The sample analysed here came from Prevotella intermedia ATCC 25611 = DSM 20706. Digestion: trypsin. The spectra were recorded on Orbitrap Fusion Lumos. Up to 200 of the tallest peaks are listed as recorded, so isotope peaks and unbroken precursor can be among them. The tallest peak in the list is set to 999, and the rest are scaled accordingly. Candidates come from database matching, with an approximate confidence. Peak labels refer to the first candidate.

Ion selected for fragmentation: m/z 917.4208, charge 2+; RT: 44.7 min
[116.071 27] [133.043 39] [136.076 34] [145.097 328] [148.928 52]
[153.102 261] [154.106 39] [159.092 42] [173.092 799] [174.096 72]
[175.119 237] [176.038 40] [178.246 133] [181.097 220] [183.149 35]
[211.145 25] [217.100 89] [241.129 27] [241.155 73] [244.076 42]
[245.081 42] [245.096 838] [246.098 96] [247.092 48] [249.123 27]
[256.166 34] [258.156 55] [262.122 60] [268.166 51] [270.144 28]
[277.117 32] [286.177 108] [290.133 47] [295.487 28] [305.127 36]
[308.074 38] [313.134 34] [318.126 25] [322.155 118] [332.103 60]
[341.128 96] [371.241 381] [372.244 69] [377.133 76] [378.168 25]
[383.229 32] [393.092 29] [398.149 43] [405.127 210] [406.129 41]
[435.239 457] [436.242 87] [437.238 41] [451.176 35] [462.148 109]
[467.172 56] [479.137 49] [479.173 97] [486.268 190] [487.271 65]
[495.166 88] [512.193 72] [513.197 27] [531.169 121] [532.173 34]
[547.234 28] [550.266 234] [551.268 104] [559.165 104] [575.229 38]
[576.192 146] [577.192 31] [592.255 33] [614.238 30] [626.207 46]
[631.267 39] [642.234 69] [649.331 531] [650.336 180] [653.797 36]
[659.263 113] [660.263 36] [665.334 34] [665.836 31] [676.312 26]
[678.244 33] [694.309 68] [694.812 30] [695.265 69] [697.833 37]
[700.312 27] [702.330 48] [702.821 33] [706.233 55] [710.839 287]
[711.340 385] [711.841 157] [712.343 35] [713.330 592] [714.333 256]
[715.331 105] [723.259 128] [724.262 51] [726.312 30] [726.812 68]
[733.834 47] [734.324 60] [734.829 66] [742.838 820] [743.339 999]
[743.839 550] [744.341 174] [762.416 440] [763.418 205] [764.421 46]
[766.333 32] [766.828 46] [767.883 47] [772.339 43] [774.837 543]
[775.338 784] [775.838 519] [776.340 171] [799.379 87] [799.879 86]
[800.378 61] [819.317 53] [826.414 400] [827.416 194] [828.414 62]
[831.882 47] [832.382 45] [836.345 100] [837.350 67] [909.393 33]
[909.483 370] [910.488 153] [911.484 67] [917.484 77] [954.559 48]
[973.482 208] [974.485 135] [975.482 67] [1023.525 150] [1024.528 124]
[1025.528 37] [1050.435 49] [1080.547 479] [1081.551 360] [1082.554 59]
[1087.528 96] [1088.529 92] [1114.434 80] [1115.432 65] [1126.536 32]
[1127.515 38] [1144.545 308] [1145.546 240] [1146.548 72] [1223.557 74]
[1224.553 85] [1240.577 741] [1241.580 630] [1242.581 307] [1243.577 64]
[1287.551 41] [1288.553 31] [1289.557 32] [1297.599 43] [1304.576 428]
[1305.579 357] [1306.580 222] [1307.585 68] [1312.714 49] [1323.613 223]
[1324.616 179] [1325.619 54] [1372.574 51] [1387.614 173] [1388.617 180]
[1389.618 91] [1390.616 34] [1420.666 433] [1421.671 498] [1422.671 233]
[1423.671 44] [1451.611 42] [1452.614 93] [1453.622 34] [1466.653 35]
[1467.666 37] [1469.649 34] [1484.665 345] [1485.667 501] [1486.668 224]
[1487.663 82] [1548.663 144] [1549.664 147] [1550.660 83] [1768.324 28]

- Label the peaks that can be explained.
  175.119: y1 +R, 322.155: y2 +M[+15.9949], 435.239: y3 +L, 550.266: y4 +D, 713.330: y5 +Y, 826.414: y6 +I, 973.482: y7 +F, 1087.528: y8 +N, 1144.545: y9 +G, 1304.576: y10 +C[+57.0215], 1451.611: y11 +M[+15.9949], 726.312: y11++, 1548.663: y12 +P, 774.837: y12++, 173.092: b2 +TA, 286.177: b3 +L, 383.229: b4 +P, 258.156: y2-CH4SO, 305.127: y2-NH3, 371.241: y3-CH4SO, 486.268: y4-CH4SO, 649.331: y5-CH4SO, 762.416: y6-CH4SO, 909.483: y7-CH4SO, 1023.525: y8-CH4SO, 1080.547: y9-CH4SO, 1126.536: y9-H2O, 1127.515: y9-NH3, 1240.577: y10-CH4SO, 1287.551: y10-NH3, 1387.614: y11-CH4SO, 694.309: y11-CH4SO++, 1484.665: y12-CH4SO, 742.838: y12-CH4SO++, 268.166: b3-H2O, 145.097: a2, 332.103: int(C[+57.0215]GN), 405.127: int(PM[+15.9949]C[+57.0215]), 462.148: int(PM[+15.9949]C[+57.0215]G), 479.137: int(M[+15.9949]C[+57.0215]GN), 479.173: int(C[+57.0215]GNF), 576.192: int(PM[+15.9949]C[+57.0215]GN), 723.259: int(PM[+15.9949]C[+57.0215]GNF), 133.043: imm(C(cam)), 136.076: imm(Y), 174.096: b2 isotope, 372.244: y3-CH4SO isotope, 406.129: int(PM[+15.9949]C[+57.0215]) isotope, 436.242: y3 isotope, 487.271: y4-CH4SO isotope, 551.268: y4 isotope, 577.192: int(PM[+15.9949]C[+57.0215]GN) isotope, 650.336: y5-CH4SO isotope, 694.812: y11-CH4SO++ isotope, 714.333: y5 isotope, 715.331: y5 2nd isotope, 724.262: int(PM[+15.9949]C[+57.0215]GNF) isotope, 743.339: y12-CH4SO++ isotope, 743.839: y12-CH4SO++ 2nd isotope, 744.341: y12-CH4SO++ 3rd isotope, 763.418: y6-CH4SO isotope, 764.421: y6-CH4SO 2nd isotope, 775.338: y12++ isotope, 775.838: y12++ 2nd isotope, 776.340: y12++ 3rd isotope, 827.416: y6 isotope, 828.414: y6 2nd isotope, 910.488: y7-CH4SO isotope, 911.484: y7-CH4SO 2nd isotope, 974.485: y7 isotope, 975.482: y7 2nd isotope, 1024.528: y8-CH4SO isotope, 1025.528: y8-CH4SO 2nd isotope, 1081.551: y9-CH4SO isotope, 1082.554: y9-CH4SO 2nd isotope, 1088.529: y8 isotope, 1145.546: y9 isotope, 1146.548: y9 2nd isotope, 1241.580: y10-CH4SO isotope, 1242.581: y10-CH4SO 2nd isotope, 1243.577: y10-CH4SO 3rd isotope, 1288.553: y10-NH3 isotope, 1289.557: y10-NH3 2nd isotope, 1305.579: y10 isotope, 1306.580: y10 2nd isotope, 1307.585: y10 3rd isotope, 1388.617: y11-CH4SO isotope, 1389.618: y11-CH4SO 2nd isotope, 1390.616: y11-CH4SO 3rd isotope, 1485.667: y12-CH4SO isotope, 1486.668: y12-CH4SO 2nd isotope, 1487.663: y12-CH4SO 3rd isotope, 1549.664: y12 isotope, 1550.660: y12 2nd isotope

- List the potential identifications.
  TALPM[+15.9949]C[+57.0215]GNFIYDLM[+15.9949]R (very strong, 99%)

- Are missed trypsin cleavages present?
  No missed sites.

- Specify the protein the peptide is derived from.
  Transglycosylase (CTM59_02325, A0A2M8TM29), residues 720 to 734; the same sequence is also encoded elsewhere (other genes: 11).

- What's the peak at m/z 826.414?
  At m/z 826.414: y6, corresponding to the last 6 residues (IYDLMR), charge 1+.